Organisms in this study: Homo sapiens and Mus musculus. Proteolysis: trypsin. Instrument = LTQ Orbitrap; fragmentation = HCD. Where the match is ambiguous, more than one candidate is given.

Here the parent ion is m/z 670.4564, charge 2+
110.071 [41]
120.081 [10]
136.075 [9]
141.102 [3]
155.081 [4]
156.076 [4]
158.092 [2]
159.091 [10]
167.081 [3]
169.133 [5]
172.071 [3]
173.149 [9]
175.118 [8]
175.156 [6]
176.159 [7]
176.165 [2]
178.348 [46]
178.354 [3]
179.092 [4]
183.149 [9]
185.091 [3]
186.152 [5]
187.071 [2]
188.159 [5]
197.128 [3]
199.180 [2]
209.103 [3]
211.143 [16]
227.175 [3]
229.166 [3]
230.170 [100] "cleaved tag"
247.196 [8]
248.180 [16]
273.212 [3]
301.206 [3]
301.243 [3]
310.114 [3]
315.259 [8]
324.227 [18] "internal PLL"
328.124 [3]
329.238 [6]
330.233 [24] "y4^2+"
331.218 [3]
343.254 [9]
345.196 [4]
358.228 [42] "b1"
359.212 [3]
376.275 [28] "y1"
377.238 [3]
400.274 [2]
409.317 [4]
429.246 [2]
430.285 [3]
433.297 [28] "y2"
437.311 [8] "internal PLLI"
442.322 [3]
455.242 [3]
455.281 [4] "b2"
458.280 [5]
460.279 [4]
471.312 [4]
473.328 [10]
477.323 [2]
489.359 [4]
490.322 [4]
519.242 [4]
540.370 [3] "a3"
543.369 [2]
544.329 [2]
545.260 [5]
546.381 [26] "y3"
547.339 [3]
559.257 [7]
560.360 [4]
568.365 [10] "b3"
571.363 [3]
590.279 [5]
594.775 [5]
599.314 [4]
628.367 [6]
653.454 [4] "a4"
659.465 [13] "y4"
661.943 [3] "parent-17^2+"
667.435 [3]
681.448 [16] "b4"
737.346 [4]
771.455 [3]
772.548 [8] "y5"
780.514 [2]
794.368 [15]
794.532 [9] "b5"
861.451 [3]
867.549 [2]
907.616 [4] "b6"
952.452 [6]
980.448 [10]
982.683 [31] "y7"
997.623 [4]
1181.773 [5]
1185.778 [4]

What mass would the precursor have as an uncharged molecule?
It is 1338.898 Da, since (m/z − 1.00728) × 2 gives that value.

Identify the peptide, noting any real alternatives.
[TMT6plex]-QPLLIIGK[TMT6plex] 99%

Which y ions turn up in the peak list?
y1, y2, y3, y4, y5 and y7.

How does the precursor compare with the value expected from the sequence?
The m/z calculates to 670.4575, so the error is -1.6 ppm.

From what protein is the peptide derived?
2-hydroxyacyl-CoA lyase 1 (HACL1, Q9UJ83, Homo sapiens), residues 215 to 222 (not unique: other genes encoding it, 1).